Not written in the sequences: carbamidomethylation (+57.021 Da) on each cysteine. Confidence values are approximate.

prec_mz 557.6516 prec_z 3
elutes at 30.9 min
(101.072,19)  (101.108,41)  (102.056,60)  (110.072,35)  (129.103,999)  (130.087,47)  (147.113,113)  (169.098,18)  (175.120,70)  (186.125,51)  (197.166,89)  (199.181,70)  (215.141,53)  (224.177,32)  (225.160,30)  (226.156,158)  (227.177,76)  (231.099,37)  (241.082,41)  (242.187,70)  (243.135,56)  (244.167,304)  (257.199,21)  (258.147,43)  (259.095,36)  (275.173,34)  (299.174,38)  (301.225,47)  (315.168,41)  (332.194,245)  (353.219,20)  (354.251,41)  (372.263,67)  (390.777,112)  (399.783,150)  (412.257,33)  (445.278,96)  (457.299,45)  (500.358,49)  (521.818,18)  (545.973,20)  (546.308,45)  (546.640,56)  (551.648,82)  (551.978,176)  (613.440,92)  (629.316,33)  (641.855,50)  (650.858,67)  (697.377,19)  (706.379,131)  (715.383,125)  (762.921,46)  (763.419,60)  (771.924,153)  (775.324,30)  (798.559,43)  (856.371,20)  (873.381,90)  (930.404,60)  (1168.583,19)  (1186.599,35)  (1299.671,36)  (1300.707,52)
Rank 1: KLEEEEDGKLKKPK
Estimated confidence: 0.99
Other possibilities: -
Monoisotopic mass: 1669.9251 Da
Error: +4.7 ppm
Share of listed intensity explained: 75%
Bonds covered: 12 of 13
Residues whose order the peaks leave open: none
Fragment matches: 147.113 is y1 | 244.167 is y2 | 372.263 is y3 | 500.358 is y4 | 613.440 is y5 | 798.559 is y7 | 399.783 is y7^2+ | 457.299 is y8^2+ | 521.818 is y9^2+ | 1300.707 is y11 | 650.858 is y11^2+ | 715.383 is y12^2+ | 771.924 is y13^2+ | 242.187 is b2 | 629.316 is b5 | 873.381 is b7 | 930.404 is b8 | 1299.671 is b11 | 762.921 is b13^2+ | 129.103 is y1-H2O | 130.087 is y1-NH3 | 226.156 is y2-H2O | 354.251 is y3-H2O | 641.855 is y11-H2O^2+ | 706.379 is y12-H2O^2+ | 763.419 is y13-NH3^2+ | 224.177 is b2-H2O | 225.160 is b2-NH3 | 353.219 is b3-H2O | 101.108 is a1 | 551.648 is precursor-H2O^3+ | 551.978 is precursor-NH3^3+ | 186.125 is internal GK | 215.141 is internal LE-CO | 231.099 is internal EE-CO | 241.082 is internal EE-H2O | 243.135 is internal LE | 257.199 is internal KK | 259.095 is internal EE | 102.056 is immonium E

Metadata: The sample is from Homo sapiens. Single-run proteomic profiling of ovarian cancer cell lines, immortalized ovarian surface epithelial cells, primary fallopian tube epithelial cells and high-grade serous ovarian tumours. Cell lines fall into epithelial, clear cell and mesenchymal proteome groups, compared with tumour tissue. Experimental condition: material: cell line; strain: OVCA433. Proteins were subjected to digestion with trypsin. Fragmentation technique: HCD.